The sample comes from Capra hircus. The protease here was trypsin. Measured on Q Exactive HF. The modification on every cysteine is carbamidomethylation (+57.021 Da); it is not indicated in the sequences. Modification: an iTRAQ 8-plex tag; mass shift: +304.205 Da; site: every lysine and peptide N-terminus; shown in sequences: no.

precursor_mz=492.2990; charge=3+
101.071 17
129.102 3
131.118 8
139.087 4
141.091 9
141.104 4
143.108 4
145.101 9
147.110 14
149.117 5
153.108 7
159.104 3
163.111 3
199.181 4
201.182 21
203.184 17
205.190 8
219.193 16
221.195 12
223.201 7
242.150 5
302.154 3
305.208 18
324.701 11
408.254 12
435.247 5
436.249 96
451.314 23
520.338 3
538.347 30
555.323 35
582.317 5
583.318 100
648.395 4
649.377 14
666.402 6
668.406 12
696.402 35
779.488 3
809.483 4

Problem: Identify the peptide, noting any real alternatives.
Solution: MFILQSK, high, 99%

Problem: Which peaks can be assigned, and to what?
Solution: imm Q (101.071), internal-LQ (242.150), tag ion (305.208), y3-H2O++ (324.701), a1 (408.254), b1 (436.249), y1 (451.314), y2-H2O (520.338), y2 (538.347), a2 (555.323), b2 (583.318), y3-H2O (648.395), y3-NH3 (649.377), y3 (666.402), a3 (668.406), b3 (696.402), y4 (779.488), b4 (809.483)

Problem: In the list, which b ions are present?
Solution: b1, b2, b3 and b4.

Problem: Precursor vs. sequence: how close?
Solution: Expected m/z 492.3019; deviation -5.9 ppm.